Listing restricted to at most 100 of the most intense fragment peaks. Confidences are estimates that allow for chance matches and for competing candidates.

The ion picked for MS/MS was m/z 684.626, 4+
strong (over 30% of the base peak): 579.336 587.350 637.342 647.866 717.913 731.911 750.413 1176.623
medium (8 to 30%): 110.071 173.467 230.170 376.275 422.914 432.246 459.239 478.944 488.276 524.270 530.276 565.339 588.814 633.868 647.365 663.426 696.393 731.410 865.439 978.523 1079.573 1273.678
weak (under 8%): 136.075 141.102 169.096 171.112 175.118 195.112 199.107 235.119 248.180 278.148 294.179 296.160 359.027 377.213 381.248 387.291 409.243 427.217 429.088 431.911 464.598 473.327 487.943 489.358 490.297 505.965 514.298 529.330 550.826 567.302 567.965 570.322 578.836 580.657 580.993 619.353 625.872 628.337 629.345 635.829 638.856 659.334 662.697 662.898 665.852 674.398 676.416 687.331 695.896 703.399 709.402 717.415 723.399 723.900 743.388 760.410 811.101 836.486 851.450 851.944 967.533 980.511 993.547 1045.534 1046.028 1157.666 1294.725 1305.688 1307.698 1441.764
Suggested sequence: [+229.1629]-NDAVNK[+229.1629]H[+57.0215]PAPPTIDYPLTTR
Assignment confidence: 70%
Peak assignments: 110.071: H immonium, 136.075: Y immonium, 141.102: internal-PA-CO, 169.096: internal-PA, 171.112: internal-AV, 175.118: y(1), 195.112: internal-PP, 199.107: internal-PT, 230.170: tag ion, 278.148: internal-PPT-H2O, 294.179: y(5)²⁺, 296.160: internal-PPT, 377.213: y(3), 409.243: internal-PPTI, 427.217: internal-PTID, 432.246: b(7)³⁺, 459.239: b(2), 464.598: b(8)³⁺, 488.276: b(9)³⁺, 490.297: y(4), 524.270: internal-PPTID, 530.276: b(3), 550.826: b(6)²⁺, 570.322: y(5)-NH3, 587.350: y(5), 588.814: y(10)²⁺, 628.337: y(11)-H2O²⁺, 629.345: b(4), 637.342: y(11)²⁺, 638.856: b(7)-H2O²⁺, 647.866: b(7)²⁺, 662.697: b(14)³⁺, 687.331: internal-PPTIDY, 696.393: b(8)²⁺, 723.399: b(9)-NH3²⁺, 723.900: b(9)-NH3²⁺ iso1, 731.911: b(9)²⁺, 743.388: b(5), 750.413: y(6), 865.439: y(7), 978.523: y(8), 993.547: b(14)²⁺, 1079.573: y(9), 1176.623: y(10), 1273.678: y(11), 1294.725: b(7), 1441.764: y(13)

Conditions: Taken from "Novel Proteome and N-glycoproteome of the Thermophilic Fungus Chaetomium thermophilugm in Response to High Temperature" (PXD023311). The sample was prepared from Thermochaetoides thermophila. Sample conditions: strain: CGMCC 3.17990; material: mycelium; medium: CCM medium; time: 3 days growth; temperature: 30, 50 and 55 °C mixed in one TMT set; fraction: 7. Peptides were produced with trypsin as the protease. The peptide ions were fragmented by HCD; the mass spectrometer was Q Exactive Plus.